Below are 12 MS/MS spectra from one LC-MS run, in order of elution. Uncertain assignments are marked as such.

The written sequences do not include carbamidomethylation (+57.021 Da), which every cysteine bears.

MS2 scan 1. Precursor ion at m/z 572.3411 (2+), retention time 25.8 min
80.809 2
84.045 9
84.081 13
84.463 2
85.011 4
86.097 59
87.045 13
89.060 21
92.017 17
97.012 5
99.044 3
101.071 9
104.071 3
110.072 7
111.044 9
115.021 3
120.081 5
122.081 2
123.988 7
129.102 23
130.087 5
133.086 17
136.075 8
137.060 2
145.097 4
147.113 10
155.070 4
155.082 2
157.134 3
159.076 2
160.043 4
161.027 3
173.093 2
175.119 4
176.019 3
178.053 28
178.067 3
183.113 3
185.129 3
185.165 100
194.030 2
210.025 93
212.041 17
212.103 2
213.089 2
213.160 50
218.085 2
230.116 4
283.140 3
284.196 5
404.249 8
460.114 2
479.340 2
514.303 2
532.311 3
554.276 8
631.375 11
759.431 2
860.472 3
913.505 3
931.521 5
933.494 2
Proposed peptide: VLATQVQGTVK
Confidence in the match: 99%
Other candidates: none
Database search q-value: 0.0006
Fragment assignments: y1 (147.11), y4 (404.25), y5 (532.31), y6 (631.38), y7 (759.43), y8 (860.47), y9 (931.52), b2 (213.16), b3 (284.20), y1-H2O (129.10), y1-NH3 (130.09), y5-H2O (514.30), y9-H2O (913.51), a2 (185.17), int AT-CO (145.10), int AT-H2O (155.08), int LA-CO (157.13), int GT (159.08), int AT (173.09), int LA (185.13), Imm-Q-NH3 (84.05), Imm-K-NH3 (84.08), Imm-L/I (86.10), Imm-Q (101.07)

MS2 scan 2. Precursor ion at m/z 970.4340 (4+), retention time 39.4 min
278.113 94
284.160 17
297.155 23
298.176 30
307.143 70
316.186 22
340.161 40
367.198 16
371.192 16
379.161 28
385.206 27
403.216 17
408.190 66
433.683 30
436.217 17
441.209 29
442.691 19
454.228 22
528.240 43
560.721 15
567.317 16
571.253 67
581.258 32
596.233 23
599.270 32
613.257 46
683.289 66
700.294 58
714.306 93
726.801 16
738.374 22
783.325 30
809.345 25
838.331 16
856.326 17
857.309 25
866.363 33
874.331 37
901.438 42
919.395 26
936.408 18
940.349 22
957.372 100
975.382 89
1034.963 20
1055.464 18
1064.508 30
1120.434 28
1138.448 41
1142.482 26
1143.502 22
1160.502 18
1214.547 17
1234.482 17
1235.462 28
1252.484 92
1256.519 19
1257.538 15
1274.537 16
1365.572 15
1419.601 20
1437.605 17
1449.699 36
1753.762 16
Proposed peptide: none found

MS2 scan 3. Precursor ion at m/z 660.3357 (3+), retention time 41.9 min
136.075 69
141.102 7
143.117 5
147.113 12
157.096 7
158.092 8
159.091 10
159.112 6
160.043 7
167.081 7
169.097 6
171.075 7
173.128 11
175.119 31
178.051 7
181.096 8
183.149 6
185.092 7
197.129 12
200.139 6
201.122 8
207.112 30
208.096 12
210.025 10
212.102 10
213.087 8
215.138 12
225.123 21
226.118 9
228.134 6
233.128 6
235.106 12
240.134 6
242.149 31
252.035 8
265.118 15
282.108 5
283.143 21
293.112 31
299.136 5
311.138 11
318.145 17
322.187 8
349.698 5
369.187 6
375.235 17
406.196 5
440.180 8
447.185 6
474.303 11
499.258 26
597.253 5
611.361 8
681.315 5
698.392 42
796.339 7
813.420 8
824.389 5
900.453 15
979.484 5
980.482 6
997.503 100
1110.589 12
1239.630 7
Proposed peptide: IQTSFYELPSDSHVSLR
Confidence in the match: 99%
Other candidates: none
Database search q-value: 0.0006
Fragment assignments: y1 (175.12), y3 (375.24), y4 (474.30), y5 (611.36), y6 (698.39), y6++ (349.70), y7 (813.42), y8 (900.45), y9 (997.50), y9++ (499.26), y10 (1110.59), y11 (1239.63), b2 (242.15), y1-NH3 (158.09), y9-NH3 (980.48), b2-NH3 (225.12), int PS-CO (157.10), int PS-H2O (167.08), int SL-CO (173.13), int PS (185.09), int SL (201.12), int SF-CO (207.11), int SF (235.11), int YE-CO (265.12), int FY-CO (283.14), int YE (293.11), int FY (311.14), int YEL (406.20), int FYE (440.18), Imm-Y (136.08)

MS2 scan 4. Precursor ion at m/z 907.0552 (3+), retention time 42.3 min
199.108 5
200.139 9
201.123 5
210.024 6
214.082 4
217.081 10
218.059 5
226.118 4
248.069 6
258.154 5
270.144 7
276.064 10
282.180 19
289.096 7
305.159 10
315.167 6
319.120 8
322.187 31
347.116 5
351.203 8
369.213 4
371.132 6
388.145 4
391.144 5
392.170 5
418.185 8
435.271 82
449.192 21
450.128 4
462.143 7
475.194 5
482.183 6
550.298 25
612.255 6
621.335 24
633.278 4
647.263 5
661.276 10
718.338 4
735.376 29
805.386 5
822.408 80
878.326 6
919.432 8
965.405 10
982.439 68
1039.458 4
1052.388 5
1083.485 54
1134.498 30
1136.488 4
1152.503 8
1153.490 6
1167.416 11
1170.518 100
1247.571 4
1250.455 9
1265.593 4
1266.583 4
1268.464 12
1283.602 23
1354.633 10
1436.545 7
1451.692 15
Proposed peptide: AKDCWGCSSDTPALSTCSNADIFR
Confidence in the match: 99%
Other candidates: none
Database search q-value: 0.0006
Protein match: Cytoplasmic polyadenylation element-binding protein 1-B (cpeb1-b, Q52KN7)
Position in protein: 12-35
Fragment assignments: y2 (322.19), y3 (435.27), y4 (550.30), y5 (621.34), y6 (735.38), y7 (822.41), y8 (982.44), y9 (1083.49), y10 (1170.52), y11 (1283.60), y12 (1354.63), y13 (1451.69), b2 (200.14), b3 (315.17), b4 (475.19), b5 (661.28), b7 (878.33), b9 (1052.39), b10 (1167.42), b11 (1268.46), b13 (1436.55), y2-NH3 (305.16), y7-NH3 (805.39), y8-NH3 (965.41), y10-H2O (1152.50), y10-NH3 (1153.49), y11-H2O (1265.59), y11-NH3 (1266.58), b11-H2O (1250.46), a5 (633.28), int TP (199.11), int LS (201.12), int DT (217.08), int GC (218.06), int CS (248.07), int TPA (270.14), int DC (276.06), int PAL (282.18), int CW-CO (319.12), int CW (347.12), int PALS (369.21), int SNAD (388.15), int SSDT (391.14), int CSSD (450.13), int DCW (462.14)

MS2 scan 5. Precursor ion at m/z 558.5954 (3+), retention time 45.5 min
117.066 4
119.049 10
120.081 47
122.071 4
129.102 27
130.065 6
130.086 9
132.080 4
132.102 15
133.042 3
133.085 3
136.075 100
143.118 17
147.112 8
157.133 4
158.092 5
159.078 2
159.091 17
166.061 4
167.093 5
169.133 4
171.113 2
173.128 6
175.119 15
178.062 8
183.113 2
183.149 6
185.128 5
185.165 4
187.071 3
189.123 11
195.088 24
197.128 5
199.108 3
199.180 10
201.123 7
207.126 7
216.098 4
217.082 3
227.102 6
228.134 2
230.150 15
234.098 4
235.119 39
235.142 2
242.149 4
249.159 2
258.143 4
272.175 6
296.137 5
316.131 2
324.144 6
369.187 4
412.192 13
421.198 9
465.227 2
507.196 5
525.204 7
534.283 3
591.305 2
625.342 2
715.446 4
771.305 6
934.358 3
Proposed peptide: GHTNDYTYPHWIGL
Confidence in the match: 90%
Other candidates: none
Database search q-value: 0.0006
Fragment assignments: y1 (132.10), y2 (189.12), y5 (625.34), b2 (195.09), b3 (296.14), b5 (525.20), y2-H2O (171.11), b5-H2O (507.20), b7-H2O (771.31), a2 (167.09), int PHW (421.20), int PHWI (534.28), int PHWIG (591.31), Imm-Y (136.08), Imm-W (159.09)

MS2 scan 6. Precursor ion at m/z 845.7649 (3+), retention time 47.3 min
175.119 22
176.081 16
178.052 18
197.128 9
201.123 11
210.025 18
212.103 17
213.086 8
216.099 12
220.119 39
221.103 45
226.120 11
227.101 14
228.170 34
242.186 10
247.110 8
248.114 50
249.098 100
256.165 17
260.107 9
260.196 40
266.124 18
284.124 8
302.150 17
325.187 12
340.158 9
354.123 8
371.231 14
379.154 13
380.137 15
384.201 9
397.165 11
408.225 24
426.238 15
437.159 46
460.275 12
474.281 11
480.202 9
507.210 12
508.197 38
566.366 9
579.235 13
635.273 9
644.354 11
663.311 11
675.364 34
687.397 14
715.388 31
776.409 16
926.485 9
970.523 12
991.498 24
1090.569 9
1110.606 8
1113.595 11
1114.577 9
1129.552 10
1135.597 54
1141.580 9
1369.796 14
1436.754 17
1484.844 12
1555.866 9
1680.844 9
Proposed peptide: QHMGAAGPETADVEALRLEVAELK
Confidence in the match: 90%
Other candidates: none
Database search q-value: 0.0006
Fragment assignments: y2 (260.20), y4 (460.28), y12 (1369.80), y13 (1484.84), y14 (1555.87), y18++ (970.52), y22++ (1135.60), b2 (266.12), b3 (397.17), y2-H2O (242.19), y3-H2O (371.23), b2-H2O (248.11), b2-NH3 (249.10), b3-H2O (379.15), b3-NH3 (380.14), b4-NH3 (437.16), b5-H2O (507.21), b5-NH3 (508.20), b6-NH3 (579.24), b7-H2O (635.27), b22-H2O++ (1129.55), int AGP (226.12), int PE (227.10), int MGA (260.11), int GPE (284.12)

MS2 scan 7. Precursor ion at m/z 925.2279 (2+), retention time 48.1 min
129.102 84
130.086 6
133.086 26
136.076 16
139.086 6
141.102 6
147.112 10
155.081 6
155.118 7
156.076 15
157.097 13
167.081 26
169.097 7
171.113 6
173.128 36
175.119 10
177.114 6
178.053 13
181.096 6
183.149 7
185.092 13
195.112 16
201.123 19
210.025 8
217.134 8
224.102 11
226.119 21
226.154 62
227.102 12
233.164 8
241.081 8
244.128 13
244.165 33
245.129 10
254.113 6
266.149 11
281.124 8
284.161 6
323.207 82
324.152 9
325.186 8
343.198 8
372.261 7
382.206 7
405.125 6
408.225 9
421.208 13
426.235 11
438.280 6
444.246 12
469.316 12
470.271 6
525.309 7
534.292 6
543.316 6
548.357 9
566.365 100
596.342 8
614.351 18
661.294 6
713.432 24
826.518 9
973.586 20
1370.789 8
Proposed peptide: no confident match

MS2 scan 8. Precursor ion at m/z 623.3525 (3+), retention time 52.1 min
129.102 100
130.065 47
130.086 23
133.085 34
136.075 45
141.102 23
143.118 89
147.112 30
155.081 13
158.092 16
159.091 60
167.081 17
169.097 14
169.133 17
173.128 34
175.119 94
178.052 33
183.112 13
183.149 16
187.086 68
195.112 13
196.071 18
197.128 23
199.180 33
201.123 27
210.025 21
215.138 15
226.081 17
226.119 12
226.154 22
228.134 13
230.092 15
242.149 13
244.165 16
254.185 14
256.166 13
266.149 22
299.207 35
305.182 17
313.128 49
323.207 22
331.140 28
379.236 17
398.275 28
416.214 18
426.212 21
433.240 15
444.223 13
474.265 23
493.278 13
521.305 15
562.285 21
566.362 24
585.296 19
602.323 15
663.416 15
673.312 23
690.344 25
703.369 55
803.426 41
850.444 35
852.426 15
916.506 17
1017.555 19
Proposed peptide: unassigned

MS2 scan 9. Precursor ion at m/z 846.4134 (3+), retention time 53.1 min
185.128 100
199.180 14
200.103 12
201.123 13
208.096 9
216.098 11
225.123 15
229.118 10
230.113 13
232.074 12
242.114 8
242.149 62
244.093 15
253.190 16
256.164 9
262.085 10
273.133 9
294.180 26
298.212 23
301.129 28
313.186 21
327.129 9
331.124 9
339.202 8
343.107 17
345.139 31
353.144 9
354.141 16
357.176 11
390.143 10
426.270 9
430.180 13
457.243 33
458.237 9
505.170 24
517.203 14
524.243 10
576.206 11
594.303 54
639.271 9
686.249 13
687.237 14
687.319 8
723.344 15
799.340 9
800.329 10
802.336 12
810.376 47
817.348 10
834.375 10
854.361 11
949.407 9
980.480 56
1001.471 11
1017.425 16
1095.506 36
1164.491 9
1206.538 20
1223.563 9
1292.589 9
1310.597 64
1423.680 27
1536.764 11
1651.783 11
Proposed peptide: ALLQACTQDLLSQDGLSEHYFK
Confidence in the match: 99%
Other candidates: none
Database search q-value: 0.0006
Protein match: Cytoplasmic polyadenylation element-binding protein 1-B (cpeb1-b, Q52KN7)
Position in protein: 376-397
Fragment assignments: y2 (294.18), y3 (457.24), y4 (594.30), y5 (723.34), y6 (810.38), y8 (980.48), y9 (1095.51), y10 (1223.56), y11 (1310.60), y12 (1423.68), y13 (1536.76), y14 (1651.78), b2 (185.13), b3 (298.21), b4 (426.27), b9 (1001.47), y10-NH3 (1206.54), y11-H2O (1292.59), int QA (200.10), int LS (201.12), int SQ (216.10), int DL (229.12), int TQ (230.11), int AC (232.07), int LQ (242.15), int QD (244.09), int CT (262.09), int HY-CO (273.13), int HY (301.13), int LQA (313.19), int TQD-H2O (327.13), int SQD (331.12), int TQD (345.14), int SEH (354.14), int QDL (357.18), int CTQ (390.14), int CTQD (505.17), int SEHY (517.20)

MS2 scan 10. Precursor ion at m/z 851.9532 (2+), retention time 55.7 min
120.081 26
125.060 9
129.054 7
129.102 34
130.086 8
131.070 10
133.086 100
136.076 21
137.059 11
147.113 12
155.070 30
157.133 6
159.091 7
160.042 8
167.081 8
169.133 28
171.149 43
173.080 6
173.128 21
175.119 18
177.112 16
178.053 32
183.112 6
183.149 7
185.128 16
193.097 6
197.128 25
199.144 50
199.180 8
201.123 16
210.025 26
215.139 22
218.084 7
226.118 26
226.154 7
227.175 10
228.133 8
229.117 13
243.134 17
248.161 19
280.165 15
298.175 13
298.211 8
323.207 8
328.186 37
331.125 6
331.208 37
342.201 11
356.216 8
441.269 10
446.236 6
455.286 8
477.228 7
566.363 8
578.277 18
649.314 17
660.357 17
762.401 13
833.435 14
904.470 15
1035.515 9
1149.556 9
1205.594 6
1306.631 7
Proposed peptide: VVELLNMAALATNDTK
Confidence in the match: 99%
Other candidates: none
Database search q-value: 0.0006
Protein match: Symplekin (sympk, Q7ZYV9)
Position in protein: 26-41
Fragment assignments: y1 (147.11), y2 (248.16), y4 (477.23), y5 (578.28), y6 (649.31), y7 (762.40), y8 (833.44), y9 (904.47), y10 (1035.52), y11 (1149.56), b2 (199.14), b3 (328.19), b4 (441.27), y1-H2O (129.10), y1-NH3 (130.09), a2 (171.15), int TND (331.13), int VEL (342.20), int ELL (356.22), int VELL (455.29)

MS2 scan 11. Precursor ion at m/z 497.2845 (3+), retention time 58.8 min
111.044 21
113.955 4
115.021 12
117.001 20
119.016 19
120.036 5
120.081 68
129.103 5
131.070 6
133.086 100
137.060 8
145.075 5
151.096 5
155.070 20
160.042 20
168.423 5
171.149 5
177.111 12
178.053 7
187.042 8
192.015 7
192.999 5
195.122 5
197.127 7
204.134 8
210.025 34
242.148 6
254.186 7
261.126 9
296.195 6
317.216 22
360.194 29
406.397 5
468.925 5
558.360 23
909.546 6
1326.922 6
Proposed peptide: M[Oxidation]LVPTQFVGAIIGK
Confidence in the match: 90%
Other candidates: none
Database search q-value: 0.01
Fragment assignments: y2 (204.13), y3 (317.22), y6 (558.36), b2 (261.13), b3 (360.19), y1-H2O (129.10), b2-CH4SO (197.13), b3-CH4SO (296.20), int GAI (242.15), Imm-F (120.08)

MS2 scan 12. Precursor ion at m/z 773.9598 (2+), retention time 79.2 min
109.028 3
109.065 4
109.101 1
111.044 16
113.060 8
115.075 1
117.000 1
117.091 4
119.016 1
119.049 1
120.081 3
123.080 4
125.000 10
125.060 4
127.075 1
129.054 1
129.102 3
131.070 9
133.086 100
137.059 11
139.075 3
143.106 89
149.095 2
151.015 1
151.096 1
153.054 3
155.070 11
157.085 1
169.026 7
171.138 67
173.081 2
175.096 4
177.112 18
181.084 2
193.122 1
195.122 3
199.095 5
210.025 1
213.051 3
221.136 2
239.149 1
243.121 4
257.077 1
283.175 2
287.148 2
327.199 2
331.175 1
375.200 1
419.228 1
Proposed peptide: unidentified

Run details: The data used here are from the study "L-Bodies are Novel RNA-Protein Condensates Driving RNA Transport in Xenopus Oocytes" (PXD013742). The analysed material came from Xenopus laevis. The sample: material: oocyte lysate, cross-linked, size-exclusion void-volume fractions; time: stage II oocyte. Proteolysis was carried out with trypsin. Data were collected on Q Exactive.